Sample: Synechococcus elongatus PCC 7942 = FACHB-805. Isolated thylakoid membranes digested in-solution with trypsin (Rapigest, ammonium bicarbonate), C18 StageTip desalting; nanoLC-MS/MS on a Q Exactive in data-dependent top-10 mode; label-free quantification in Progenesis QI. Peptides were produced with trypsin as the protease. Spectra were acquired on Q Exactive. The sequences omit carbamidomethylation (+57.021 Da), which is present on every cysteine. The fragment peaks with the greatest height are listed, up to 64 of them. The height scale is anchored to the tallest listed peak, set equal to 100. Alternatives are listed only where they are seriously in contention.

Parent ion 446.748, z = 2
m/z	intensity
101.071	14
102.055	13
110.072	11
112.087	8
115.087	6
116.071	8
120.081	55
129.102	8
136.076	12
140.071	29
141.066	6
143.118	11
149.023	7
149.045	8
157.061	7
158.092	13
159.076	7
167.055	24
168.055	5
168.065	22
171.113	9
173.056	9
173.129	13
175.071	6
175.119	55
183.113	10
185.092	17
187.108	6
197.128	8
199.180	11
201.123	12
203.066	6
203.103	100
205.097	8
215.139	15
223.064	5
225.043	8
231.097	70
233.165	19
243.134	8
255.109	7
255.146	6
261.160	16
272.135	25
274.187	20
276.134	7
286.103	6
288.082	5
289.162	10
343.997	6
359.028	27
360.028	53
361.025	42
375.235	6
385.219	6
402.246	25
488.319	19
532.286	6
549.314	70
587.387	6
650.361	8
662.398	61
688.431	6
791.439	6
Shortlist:
1. TEIFLNR (prob. 99%)
Mods: none
Monoisotopic mass: 891.4814 Da
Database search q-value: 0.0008
Measured neutral mass: 891.481 Da
Termini: one end was not made by the enzyme
Peak assignments: 175.119 y1 | 289.162 y2 | 402.246 y3 | 549.314 y4 | 662.398 y5 | 791.439 y6 | 231.097 b2 | 158.092 y1-NH3 | 272.135 y2-NH3 | 385.219 y3-NH3 | 532.286 y4-NH3 | 203.103 a2 | 215.139 int EI-CO | 233.165 int IF-CO | 243.134 int EI | 261.160 int IF | 102.055 immonium E | 112.087 immonium R-NH3 | 120.081 immonium F